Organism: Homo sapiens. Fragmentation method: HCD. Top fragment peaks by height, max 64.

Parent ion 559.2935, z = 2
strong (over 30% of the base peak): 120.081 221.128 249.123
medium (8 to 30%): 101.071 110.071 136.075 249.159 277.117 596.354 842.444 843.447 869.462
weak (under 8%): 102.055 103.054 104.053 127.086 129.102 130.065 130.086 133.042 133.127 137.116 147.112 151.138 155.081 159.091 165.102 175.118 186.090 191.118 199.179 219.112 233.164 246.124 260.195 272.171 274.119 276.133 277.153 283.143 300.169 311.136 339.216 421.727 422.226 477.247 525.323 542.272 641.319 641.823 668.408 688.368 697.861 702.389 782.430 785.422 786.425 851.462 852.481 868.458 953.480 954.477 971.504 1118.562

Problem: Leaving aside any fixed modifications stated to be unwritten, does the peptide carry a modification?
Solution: Nope.

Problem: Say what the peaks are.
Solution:
- Imm-Q, 101.071
- Imm-F, 120.081
- y1, 175.118
- y2, 272.171
- b2, 276.133
- y8^2, 421.727
- y9-NH3^2, 477.247
- y6, 688.368
- y7, 785.422
- y8, 842.444
- y9-NH3, 953.480
- y9-NH3 iso1, 954.477

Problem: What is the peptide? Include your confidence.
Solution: FQGPSSNKPR
Posterior probability: 90%

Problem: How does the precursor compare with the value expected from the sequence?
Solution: The theoretical m/z is 559.2911, which gives an error of +4.3 ppm.

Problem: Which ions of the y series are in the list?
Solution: y1, y2, y6, y7 and y8.